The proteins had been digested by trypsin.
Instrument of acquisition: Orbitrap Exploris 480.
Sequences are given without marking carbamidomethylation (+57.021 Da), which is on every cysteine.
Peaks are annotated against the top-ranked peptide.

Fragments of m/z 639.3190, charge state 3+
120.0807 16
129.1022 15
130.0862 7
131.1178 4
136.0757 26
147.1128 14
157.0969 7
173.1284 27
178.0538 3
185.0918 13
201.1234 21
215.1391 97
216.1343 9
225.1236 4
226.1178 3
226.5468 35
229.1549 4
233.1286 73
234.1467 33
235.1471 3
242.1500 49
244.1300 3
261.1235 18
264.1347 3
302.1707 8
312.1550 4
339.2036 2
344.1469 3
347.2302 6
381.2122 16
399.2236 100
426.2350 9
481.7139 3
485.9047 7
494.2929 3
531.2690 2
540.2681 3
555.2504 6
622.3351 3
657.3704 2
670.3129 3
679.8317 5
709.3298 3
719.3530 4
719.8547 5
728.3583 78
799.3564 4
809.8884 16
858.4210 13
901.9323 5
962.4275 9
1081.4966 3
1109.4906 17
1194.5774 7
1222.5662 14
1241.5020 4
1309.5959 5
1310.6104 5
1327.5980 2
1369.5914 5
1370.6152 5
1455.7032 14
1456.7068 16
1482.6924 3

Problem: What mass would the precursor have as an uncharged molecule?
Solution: 1914.935 Da, the result of (m/z minus 1.00728) times 3.

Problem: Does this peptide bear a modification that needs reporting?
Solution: No reportable modification.

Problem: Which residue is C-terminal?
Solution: That is lysine (K).

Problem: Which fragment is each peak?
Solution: y1 +K (147.1128) | y2 +S (234.1467) | y3 +I (347.2302) | y4 +F (494.2929) | y5 +Y (657.3704) | y11^2 (679.8317) | y12 +P (1455.7032) | y12^2 (728.3583) | y13^2 +Y (809.8884) | y14^2 +P (858.4210) | y15^2 +S (901.9323) | b2 +IS (201.1234) | y1-18 (129.1022) | y1-17 (130.0862) | y2-18 (216.1343) | y12-18^2 (719.3530) | y12-17^2 (719.8547) | a2 (173.1284) | PATERD internal (670.3129) | immonium F (120.0807) | immonium Y (136.0757) | y12 isotope (1456.7068)

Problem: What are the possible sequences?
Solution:
  ISPYPATERDEYFISK (99%)

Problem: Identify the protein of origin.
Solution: DNA mismatch repair protein MutL (CBS1_07410, A0ABX5QT01), residues 322 to 337.

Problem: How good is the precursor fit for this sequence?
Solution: The calculated m/z comes out at 639.3194, for an error of -0.6 ppm.

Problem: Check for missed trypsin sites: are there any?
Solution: The sequence shows 1: after R9.